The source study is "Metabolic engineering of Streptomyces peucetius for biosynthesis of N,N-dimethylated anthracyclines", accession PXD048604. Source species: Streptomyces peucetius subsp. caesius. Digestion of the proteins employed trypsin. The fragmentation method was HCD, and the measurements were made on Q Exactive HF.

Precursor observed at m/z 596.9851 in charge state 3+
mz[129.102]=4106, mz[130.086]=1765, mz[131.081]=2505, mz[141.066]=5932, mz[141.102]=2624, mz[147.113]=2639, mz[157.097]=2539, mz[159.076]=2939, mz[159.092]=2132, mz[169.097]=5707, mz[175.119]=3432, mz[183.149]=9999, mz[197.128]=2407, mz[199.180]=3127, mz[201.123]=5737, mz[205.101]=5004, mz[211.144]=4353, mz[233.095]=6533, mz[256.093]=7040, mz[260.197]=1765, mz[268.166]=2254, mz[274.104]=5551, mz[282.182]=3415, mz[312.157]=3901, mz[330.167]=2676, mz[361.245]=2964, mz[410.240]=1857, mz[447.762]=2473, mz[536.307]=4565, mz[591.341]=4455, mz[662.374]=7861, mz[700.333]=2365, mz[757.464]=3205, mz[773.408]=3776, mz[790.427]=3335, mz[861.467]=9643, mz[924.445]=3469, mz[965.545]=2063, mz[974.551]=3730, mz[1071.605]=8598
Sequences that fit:
* GTDITMVPLAQATETLK 99%
PTMs: none | Precursor mass error: -0.2 ppm | Explained intensity: 76% | Cleavages seen: 11 of 16 | Observed mass: 1787.933 Da
Explained peaks:
mz[129.102]=4106 [y1-H2O], mz[130.086]=1765 [y1-NH3], mz[131.081]=2505 [a2], mz[141.066]=5932 [b2-H2O], mz[141.102]=2624 [?], mz[147.113]=2639 [y1], mz[157.097]=2539 [?], mz[159.076]=2939 [b2], mz[159.092]=2132 [?], mz[169.097]=5707 [?], mz[175.119]=3432 [?], mz[183.149]=9999 [internal PL-CO], mz[197.128]=2407 [internal VP], mz[199.180]=3127 [?], mz[201.123]=5737 [?], mz[205.101]=5004 [internal TM-CO], mz[211.144]=4353 [internal PL], mz[233.095]=6533 [internal TM], mz[256.093]=7040 [b3-H2O], mz[260.197]=1765 [y2], mz[268.166]=2254 [?], mz[274.104]=5551 [b3], mz[282.182]=3415 [internal PLA], mz[312.157]=3901 [internal TDI-H2O], mz[330.167]=2676 [internal TDI], mz[361.245]=2964 [y3], mz[410.240]=1857 [internal PLAQ], mz[447.762]=2473 [?], mz[536.307]=4565 [y10++], mz[591.341]=4455 [y5], mz[662.374]=7861 [y6], mz[700.333]=2365 [b7-H2O], mz[757.464]=3205 [?], mz[773.408]=3776 [y7-NH3], mz[790.427]=3335 [y7], mz[861.467]=9643 [y8], mz[924.445]=3469 [?], mz[965.545]=2063 [?], mz[974.551]=3730 [y9], mz[1071.605]=8598 [y10]